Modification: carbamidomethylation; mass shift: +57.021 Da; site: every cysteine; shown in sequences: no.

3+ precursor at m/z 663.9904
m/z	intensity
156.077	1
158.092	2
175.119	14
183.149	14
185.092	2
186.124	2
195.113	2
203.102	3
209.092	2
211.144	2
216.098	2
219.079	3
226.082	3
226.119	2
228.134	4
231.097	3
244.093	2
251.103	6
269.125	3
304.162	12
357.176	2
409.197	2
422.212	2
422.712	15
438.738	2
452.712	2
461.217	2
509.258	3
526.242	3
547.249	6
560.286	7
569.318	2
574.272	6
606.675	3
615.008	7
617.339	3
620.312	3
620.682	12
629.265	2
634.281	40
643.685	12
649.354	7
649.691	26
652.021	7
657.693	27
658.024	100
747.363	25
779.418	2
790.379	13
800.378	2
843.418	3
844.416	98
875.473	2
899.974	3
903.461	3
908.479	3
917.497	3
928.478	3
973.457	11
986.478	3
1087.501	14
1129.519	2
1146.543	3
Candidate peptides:
1. AM(+15.99)KNVTELNEPLSNEER - 99%
Mods: oxidation on M2
Elemental formula: C81H136N24O32S
Calculated mass: 1988.9473 Da
Precursor error: +1.0 ppm
Share of listed intensity explained: 53%
Bond coverage: 12 of 16
Source protein: 14-3-3 protein gamma (Ywhag, P61982)
Interpreted peaks:
175.12	y_1
304.16	y_2
547.25	y_4
634.28	y_5
747.36	y_6
844.42	y_7
422.71	y_7^2
973.46	y_8
1087.50	y_9
219.08	b_2
461.22	b_4
560.29	b_5
790.38	b_7
903.46	b_8
509.26	b_9^2
1146.54	b_10
158.09	y_1-NH3
1129.52	b_10-NH3
183.15	int(PL-CO)
203.10	int(TE-CO)
211.14	int(PL)
216.10	int(NE-CO)
226.08	int(NE-H2O)
228.13	int(LN)
231.10	int(TE)
244.09	int(NE)
357.18	int(ELN)

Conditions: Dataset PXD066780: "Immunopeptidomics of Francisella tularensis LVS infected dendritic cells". Enzyme: none (no digestion step). Instrument for these spectra: Q Exactive.